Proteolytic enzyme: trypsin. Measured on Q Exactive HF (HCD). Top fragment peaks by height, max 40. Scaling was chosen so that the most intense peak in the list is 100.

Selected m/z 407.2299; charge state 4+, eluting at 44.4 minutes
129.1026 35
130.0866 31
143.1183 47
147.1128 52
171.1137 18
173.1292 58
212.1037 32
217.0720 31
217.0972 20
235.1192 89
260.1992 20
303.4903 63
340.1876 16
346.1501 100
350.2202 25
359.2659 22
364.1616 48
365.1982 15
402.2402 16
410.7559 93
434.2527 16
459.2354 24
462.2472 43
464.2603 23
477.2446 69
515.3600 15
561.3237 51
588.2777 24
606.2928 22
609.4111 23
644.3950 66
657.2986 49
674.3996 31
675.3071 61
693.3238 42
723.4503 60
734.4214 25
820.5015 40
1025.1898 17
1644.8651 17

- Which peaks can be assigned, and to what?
  y1 147.11, y2 260.20, y3 359.27, y5 609.41, y6 723.45, y7 820.50, y7(2+) 410.76, b2 235.12, b3 364.16, b4 477.24, b5 606.29, b6 693.32, y1-H2O 129.10, y1-NH3 130.09, y7-NH3(2+) 402.24, b3-H2O 346.15, b4-H2O 459.24, b5-H2O 588.28, b6-H2O 675.31, internal PN 212.10, internal PEL 340.19, internal LHV 350.22, internal PNLH 462.25, internal NLHV 464.26, internal PNLHVI 674.40

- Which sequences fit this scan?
  HPELESIPNLHVIK - 99%

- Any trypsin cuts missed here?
  Count: 0.

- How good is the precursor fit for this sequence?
  Compared with the calculated m/z (407.2307), the error amounts to -2.0 ppm.